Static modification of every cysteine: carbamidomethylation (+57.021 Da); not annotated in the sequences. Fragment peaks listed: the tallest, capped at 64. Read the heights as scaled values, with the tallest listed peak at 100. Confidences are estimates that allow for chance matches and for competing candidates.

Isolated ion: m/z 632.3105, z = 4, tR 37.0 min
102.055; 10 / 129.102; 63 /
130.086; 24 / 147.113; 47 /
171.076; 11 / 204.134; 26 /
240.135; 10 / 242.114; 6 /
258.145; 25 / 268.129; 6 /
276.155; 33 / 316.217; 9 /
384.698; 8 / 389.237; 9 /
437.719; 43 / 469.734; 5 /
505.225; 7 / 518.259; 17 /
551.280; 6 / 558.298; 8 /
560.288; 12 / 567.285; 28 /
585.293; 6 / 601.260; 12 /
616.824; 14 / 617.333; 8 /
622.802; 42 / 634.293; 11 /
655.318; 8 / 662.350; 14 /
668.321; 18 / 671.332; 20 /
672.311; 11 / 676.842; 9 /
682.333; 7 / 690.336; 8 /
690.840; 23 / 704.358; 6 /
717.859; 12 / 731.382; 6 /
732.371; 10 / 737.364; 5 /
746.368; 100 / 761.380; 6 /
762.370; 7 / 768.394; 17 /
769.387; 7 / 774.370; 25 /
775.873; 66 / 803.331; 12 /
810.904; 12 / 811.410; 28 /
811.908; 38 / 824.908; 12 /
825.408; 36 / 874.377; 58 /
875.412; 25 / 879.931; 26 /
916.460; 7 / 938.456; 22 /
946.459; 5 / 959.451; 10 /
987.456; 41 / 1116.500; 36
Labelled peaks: immonium E = 102.055, y1-H2O = 129.102, y1-NH3 = 130.086, y1 = 147.113, y2-H2O = 258.145, internal GPP(ox) = 268.129, y2 = 276.155, y8^2 = 384.698, y10^2 = 469.734, y11^2 = 518.259, b7 = 655.318, b14^2 = 668.321, y7 = 671.332, b15^2 = 717.859, b16-H2O^2 = 737.364, b16^2 = 746.368, y8 = 768.394, y9 = 825.408, b19^2 = 879.931, y10 = 938.456
Top candidate: GPRGETGPAGRP(ox)GEVGPP(ox)GPP(ox)GPAGEK (long shot, 35%)

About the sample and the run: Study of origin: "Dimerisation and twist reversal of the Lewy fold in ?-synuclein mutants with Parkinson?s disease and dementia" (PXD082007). The material is from Homo sapiens. Sample conditions: material: brain; extract: sarkosyl-insoluble fraction; method: label-free LC-MS/MS, Q Exactive Plus. The proteins underwent trypsin digestion. The method of fragmentation was HCD.